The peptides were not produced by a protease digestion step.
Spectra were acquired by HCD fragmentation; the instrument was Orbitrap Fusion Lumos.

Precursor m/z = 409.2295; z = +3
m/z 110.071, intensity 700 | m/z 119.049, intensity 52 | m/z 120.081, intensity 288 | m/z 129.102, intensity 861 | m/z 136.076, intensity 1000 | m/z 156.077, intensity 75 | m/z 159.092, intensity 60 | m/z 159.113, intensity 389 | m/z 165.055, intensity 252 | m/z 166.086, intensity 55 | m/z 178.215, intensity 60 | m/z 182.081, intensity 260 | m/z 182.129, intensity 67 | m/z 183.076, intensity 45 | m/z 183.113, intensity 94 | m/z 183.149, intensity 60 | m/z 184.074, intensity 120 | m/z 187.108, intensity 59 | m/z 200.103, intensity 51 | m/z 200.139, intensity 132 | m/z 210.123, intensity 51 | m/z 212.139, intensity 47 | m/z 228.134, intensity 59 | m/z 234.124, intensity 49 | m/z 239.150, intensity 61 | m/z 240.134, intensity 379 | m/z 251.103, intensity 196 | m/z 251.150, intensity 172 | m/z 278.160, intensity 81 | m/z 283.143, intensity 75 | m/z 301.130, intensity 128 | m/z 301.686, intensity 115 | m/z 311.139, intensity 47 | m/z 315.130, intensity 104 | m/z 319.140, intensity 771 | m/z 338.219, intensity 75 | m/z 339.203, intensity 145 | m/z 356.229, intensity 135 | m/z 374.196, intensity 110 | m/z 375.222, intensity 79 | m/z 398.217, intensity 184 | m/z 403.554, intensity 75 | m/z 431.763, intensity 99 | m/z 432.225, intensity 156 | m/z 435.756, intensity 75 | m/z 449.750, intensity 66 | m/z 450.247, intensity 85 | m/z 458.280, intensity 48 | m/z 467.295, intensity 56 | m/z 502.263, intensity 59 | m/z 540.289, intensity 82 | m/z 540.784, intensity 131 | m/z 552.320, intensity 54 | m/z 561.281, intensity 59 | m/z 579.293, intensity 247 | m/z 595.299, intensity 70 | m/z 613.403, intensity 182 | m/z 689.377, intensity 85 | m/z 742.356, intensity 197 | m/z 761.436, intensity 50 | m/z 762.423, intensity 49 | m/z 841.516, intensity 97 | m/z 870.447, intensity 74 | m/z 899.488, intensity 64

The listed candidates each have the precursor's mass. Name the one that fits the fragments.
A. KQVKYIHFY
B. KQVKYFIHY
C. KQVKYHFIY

Answer: B
In terms of matched b and y ions, the counts are 5 for A, 7 for B and 5 for C.

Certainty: 99%
Assignments: 136.076 immonium Y; 319.140 y2+; 110.071 immonium H; 240.134 b2-NH3+; 120.081 b2-H2O++; 182.081 y1+; 579.293 y4+; 742.356 y5+; 398.217 internal FIH; 251.150 internal IH; 432.225 y3+; 339.203 b3-NH3+; 356.229 b3+; 200.139 internal QV-CO; 540.784 y8-NH3++; 301.130 y2-H2O+; 283.143 internal YF-CO; 403.554 precursor-NH3+++; 338.219 b3-H2O+; 870.447 y6+; 239.150 b2-H2O+; 228.134 internal QV; 561.281 y4-H2O+; 467.295 b4-NH3+; 552.320 internal KYFI; 311.139 internal YF